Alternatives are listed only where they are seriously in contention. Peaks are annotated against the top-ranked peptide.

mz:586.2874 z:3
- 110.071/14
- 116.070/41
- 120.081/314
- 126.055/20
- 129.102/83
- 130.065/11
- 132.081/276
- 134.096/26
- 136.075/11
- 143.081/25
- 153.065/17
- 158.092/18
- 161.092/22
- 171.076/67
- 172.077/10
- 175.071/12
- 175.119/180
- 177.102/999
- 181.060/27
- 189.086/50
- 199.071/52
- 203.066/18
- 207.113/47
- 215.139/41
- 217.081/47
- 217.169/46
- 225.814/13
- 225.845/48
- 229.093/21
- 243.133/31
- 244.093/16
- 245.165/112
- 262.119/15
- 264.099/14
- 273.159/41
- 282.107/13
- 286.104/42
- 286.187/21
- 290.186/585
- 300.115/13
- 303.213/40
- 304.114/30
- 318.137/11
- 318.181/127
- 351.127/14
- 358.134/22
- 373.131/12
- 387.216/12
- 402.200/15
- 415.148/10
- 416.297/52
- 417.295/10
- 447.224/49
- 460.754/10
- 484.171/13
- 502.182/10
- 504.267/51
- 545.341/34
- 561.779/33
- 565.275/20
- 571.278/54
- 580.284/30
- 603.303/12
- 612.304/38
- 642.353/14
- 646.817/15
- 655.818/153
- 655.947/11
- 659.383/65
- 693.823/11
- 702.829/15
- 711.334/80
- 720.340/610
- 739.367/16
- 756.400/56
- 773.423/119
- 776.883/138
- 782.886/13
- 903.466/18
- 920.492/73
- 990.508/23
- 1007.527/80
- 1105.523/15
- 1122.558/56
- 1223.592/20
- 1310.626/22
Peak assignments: y1 (175.119); y2 (303.213); y3 (416.297); y4 (545.341); y5 (659.383); y6 (773.423); y6 2+ (387.216); y7 (920.492); y7 2+ (460.754); y8 (1007.527); y8 2+ (504.267); y9 (1122.558); y9 2+ (561.779); y10 (1223.592); y10 2+ (612.304); y11 (1310.626); y11 2+ (655.818); y12 2+ (720.340); y13 2+ (776.883); b2 (318.181); b3 (447.224); y1-NH3 (158.092); y2-NH3 (286.187); y5-NH3 (642.353); y6-NH3 (756.400); y7-NH3 (903.466); y9-NH3 (1105.523); y10-H2O 2+ (603.303); y11-H2O 2+ (646.817); y12-H2O 2+ (711.334); a1 (177.102); a2 (290.186); precursor-H2O 3+ (580.284); internal ST-CO (161.092); internal ST-H2O (171.076); internal DS-CO (175.071); internal ST (189.086); internal ES-H2O (199.071); internal DS (203.066); internal LE-CO (215.139); internal ES (217.081); internal NN (229.093); internal LE (243.133); internal NE (244.093); internal FN (262.119); internal STD-H2O (286.104); internal STD (304.114); internal NNE (358.134); Imm-F (120.081); internal ST-H2O isotope (172.077)
Suggested sequence: [Carbamidomethyl]-FLESTDSFNNELKR
Conf.: 85%
Modifications: carbamidomethylation on the N-terminus
Molecular formula: C76H117N21O27
Mass error: -1.4 ppm
Explained intensity: 80%
Bonds covered: 13 of 13
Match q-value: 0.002
Order not shown by the fragments: none

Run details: The sample was obtained from Homo sapiens. Conditions of this sample: strain: Expi293F; material: purified recombinant PBAF complex bound to acetylated nucleosome; treatment: DSS cross-linking with ADP-BeF3. Enzyme: trypsin. Mass spectrometer: Q Exactive. Fragmentation method: HCD.